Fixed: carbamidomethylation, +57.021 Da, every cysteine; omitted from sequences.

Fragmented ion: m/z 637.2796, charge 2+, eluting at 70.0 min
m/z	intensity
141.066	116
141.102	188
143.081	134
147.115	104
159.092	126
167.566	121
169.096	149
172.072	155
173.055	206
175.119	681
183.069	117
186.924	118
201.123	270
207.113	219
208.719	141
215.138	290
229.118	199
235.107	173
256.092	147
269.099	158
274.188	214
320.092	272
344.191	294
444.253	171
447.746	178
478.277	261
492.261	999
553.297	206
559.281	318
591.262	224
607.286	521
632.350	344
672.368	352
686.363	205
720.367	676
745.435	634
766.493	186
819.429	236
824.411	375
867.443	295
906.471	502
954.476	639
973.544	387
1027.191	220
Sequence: DGM[Oxidation]SFLDMSVR
Certainty: firm
Runners-up: nothing close
Mods: oxidation on M3; Chemical formula: C52H84N14O19S2; Precursor mass error: -2.5 ppm; Bonds covered: 8 of 10; Protein match: UTP--glucose-1-phosphate uridylyltransferase (MMYC01_210161, A0A175VPZ3); Organism: Madurella mycetomatis; Order not shown by the fragments: D1-G2, M8-S9
Fragment assignments:
  492.261 y4
  175.119 y1
  720.367 y6
  954.476 y8
  607.286 y5
  867.443 y7
  344.191 y3-NH3
  320.092 b3
  274.188 y2
  173.055 b2
  256.092 b3-CH4SO

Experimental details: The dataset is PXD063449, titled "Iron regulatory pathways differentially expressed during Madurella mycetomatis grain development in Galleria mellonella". The analysed material came from Madurella mycetomatis. The sample: strain: MM55; material: mycelia; treatment: iron limitation; time: 7 days; medium: iron-deplete yeast nitrogen base with glucose and glutamine, pH 6.5; extract: SDS lysate, FASP tryptic digest. Proteins were subjected to digestion with trypsin. Spectra were acquired by HCD fragmentation; the instrument was Q Exactive.